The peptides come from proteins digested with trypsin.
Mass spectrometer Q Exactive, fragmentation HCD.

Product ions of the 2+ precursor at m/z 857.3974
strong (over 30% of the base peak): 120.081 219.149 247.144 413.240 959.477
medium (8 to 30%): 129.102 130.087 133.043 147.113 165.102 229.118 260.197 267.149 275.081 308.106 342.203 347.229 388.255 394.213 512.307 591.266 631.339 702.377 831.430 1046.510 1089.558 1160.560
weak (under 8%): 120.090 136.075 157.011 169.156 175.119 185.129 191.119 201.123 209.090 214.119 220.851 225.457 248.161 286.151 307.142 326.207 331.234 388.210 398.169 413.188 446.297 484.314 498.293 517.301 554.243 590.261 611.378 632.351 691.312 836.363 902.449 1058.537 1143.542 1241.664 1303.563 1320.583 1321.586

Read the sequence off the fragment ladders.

The precursor ion (m/z 857.3974, charge 2+) has a neutral mass of 1712.780 Da.

y series | from C-terminus | start H2O + H+ (19.018):
y1 147.113: +128.095 = K
y2 260.197: +113.084 = L/I
y3 331.234: +71.037 = A
y4 388.255: +57.021 = G
y5 517.301: +129.046 = E
y6 631.339: +114.038 = N
y7 702.377: +71.038 = A
y? 959.477: +257.100 = possibly A + W, or C(+57.02) + P, or E + Q (order not shown)
y? 1046.510: +87.033 = S
y? 1160.560: +114.050 = N
y? 1320.583: +160.023 = C(+57.02)
Step from the final y ion to the whole peptide (MH+): 393.20 = unidentified residues

The b ladder begins at 1.007 (a proton) and is read from the N-terminus:
b2 247.144: +246.137 = possibly F + V (order not shown)
b3 394.213: +147.069 = F
b4 554.243: +160.030 = C(+57.02)

So far the sequence reads [246.137 Da]FC[+57.0215]NS[257.100 Da]ANEGALK, with masses in place of the unread parts. L is written for L/I.

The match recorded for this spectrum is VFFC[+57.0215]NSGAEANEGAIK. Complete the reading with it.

- VF: calculated 246.137, observed 246.137
- GAE: calculated 257.101, observed 257.100
Peptide mass: 1712.783 Da (calculated).

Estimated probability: 99%
Interpreted peaks:
| m/z | ion |
|---|---|
| 147.113 | y1 |
| 260.197 | y2 |
| 331.234 | y3 |
| 388.255 | y4 |
| 517.301 | y5 |
| 631.339 | y6 |
| 702.377 | y7 |
| 959.477 | y10 |
| 1046.510 | y11 |
| 1160.560 | y12 |
| 1320.583 | y13 |
| 247.144 | b2 |
| 394.213 | b3 |
| 554.243 | b4 |
| 129.102 | y1-H2O |
| 130.087 | y1-NH3 |
| 1303.563 | y13-NH3 |
| 219.149 | a2 |
| 185.129 | AI internal |
| 275.081 | C[+57.0215]N internal |
| 308.106 | FC[+57.0215] internal |
| 120.081 | immonium F |
| 133.043 | immonium C(cam) |
| 1321.586 | y13 13C |